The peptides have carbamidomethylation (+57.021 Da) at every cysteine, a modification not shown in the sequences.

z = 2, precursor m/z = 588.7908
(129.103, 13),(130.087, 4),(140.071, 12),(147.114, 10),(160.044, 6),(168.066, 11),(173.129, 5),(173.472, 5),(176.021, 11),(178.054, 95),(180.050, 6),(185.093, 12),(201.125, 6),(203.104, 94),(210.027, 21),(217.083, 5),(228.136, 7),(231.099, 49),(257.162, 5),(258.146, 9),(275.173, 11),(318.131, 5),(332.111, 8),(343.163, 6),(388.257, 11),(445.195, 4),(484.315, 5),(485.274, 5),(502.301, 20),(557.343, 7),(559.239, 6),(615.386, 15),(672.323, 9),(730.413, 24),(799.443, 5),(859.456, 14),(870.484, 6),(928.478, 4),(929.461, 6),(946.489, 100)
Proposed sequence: TESEDINLQK (firm, 99%)
Modified residues: none
Elemental formula: C48H81N13O21
Calculated mass: 1175.5670 Da
Precursor mass error: +0.0 ppm
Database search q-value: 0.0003
Taxon: Kuenenia stuttgartiensis
Neutral mass: 1175.567 Da
Order not shown by the fragments: T1-E2
Assignments:
(129.103, 13) "y1-H2O",(130.087, 4) "y1-NH3",(140.071, 12) "?",(147.114, 10) "y1",(160.044, 6) "?",(168.066, 11) "?",(173.129, 5) "?",(173.472, 5) "?",(176.021, 11) "?",(178.054, 95) "?",(180.050, 6) "?",(185.093, 12) "?",(201.125, 6) "?",(203.104, 94) "a2",(210.027, 21) "?",(217.083, 5) "ES internal",(228.136, 7) "IN internal",(231.099, 49) "b2",(257.162, 5) "y2-H2O",(258.146, 9) "y2-NH3",(275.173, 11) "y2",(318.131, 5) "b3",(332.111, 8) "SED internal",(343.163, 6) "DIN internal",(388.257, 11) "y3",(445.195, 4) "SEDI internal",(484.315, 5) "?",(485.274, 5) "y4-NH3",(502.301, 20) "y4",(557.343, 7) "?",(559.239, 6) "?",(615.386, 15) "y5",(672.323, 9) "?",(730.413, 24) "y6",(799.443, 5) "?",(859.456, 14) "y7",(870.484, 6) "?",(928.478, 4) "y8-H2O",(929.461, 6) "y8-NH3",(946.489, 100) "y8"

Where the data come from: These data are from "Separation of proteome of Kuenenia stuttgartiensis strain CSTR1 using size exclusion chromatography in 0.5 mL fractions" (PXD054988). The specimen is from Candidatus Kuenenia stuttgartensis. French press lysis, SEC (Superdex 200, 100 mM ammonium bicarbonate), GAPDH internal standard, DTT/IAA, trypsin digestion, C18 desalting, nano-LC-MS/MS on Orbitrap Fusion, 60 min gradient. Experimental condition: run type: fraction series; strain: CSTR1; material: cell extract; extract: size exclusion fraction F3 (0.5 mL); fraction: F3. Protease for the digest: trypsin. The measurements used Orbitrap Fusion as the mass spectrometer and HCD for fragmentation.